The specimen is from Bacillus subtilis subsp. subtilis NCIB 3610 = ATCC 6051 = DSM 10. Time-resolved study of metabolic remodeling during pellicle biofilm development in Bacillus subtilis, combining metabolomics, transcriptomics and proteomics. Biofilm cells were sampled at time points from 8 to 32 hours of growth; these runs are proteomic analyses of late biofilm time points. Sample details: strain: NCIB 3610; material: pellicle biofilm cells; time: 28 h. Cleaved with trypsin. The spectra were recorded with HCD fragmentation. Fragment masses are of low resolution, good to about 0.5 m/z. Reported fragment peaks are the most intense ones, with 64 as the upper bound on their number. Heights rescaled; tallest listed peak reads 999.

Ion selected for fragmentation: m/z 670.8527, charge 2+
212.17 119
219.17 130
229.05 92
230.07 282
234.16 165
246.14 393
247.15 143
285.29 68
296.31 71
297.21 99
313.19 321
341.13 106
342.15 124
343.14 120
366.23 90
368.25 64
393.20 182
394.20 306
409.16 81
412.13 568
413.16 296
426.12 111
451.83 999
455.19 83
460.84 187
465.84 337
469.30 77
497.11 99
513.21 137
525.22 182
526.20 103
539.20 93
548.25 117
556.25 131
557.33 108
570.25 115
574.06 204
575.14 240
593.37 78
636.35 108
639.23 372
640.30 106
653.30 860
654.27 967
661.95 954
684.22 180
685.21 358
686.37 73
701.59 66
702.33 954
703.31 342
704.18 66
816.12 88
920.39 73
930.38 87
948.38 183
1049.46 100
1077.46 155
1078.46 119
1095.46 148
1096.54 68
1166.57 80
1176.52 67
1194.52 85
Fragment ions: y2-NH3+ (229.05) | y2+ (246.14) | b3+ (343.14) | y3+ (393.20) | b5+ (513.21) | y4-NH3+ (539.20) | b10++ (548.25) | y4+ (556.25) | b6+ (570.25) | precursor-H2O++ (661.95) | b7+ (684.22) | a9+ (920.39) | b9-H2O+ (930.38) | b9+ (948.38) | b10-H2O+ (1077.46) | b10+ (1095.46) | b10+ isotope (1096.54) | b11-H2O+ (1176.52) | b11+ (1194.52)
Candidate: RGEAVGNTYFVK 99%
PTMs: none | Chemical formula: C60H93N17O18 | Calculated monoisotopic mass: 1339.6884 Da | Precursor mass error: +1.8 ppm | Intensity explained: 24% | Bonds covered: 8 of 11 | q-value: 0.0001 | Protein: Alkanesulfonate monooxygenase (ssuD, P40402) | Residues: 361-372 | Organism: Bacillus subtilis | Measured neutral mass: 1339.691 Da | Order taken from the database: R1-E3, A4-V5